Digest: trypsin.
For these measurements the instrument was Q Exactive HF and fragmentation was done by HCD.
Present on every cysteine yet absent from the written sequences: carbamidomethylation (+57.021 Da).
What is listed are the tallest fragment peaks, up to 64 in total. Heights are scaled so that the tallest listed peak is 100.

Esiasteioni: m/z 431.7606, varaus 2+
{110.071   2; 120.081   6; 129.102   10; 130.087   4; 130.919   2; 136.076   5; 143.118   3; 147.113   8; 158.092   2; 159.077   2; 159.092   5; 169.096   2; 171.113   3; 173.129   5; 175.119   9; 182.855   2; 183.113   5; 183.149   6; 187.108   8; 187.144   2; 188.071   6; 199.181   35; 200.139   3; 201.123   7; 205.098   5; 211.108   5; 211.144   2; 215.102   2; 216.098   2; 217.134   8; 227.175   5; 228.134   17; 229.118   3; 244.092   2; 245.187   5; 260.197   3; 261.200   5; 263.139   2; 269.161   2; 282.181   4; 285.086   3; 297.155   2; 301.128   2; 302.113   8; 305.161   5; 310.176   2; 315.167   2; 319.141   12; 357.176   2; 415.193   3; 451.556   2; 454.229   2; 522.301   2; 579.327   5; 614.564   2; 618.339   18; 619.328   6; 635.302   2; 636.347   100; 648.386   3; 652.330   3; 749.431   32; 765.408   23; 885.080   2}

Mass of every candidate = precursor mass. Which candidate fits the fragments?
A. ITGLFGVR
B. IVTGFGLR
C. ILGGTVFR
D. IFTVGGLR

C; ILGGTVFR. Counting the matched b and y ions gives 3 for A, 2 for B, 6 for C and 2 for D.

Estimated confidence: 0.99
Peak labels: y_1 at 175.119, y_4 at 522.301, y_5 at 579.327, y_6 at 636.347, y_7 at 749.431, b_2 at 227.175, y_1-NH3 at 158.092, y_2-NH3 at 305.161, y_6-H2O at 618.339, a_2 at 199.181, int(LG-CO) at 143.118, int(GT) at 159.077, int(LG) at 171.113, int(TV-CO) at 173.129, int(TV-H2O) at 183.113, int(TV) at 201.123, int(GGT) at 216.098, int(LGG) at 228.134, int(GGTV) at 315.167, Imm-F at 120.081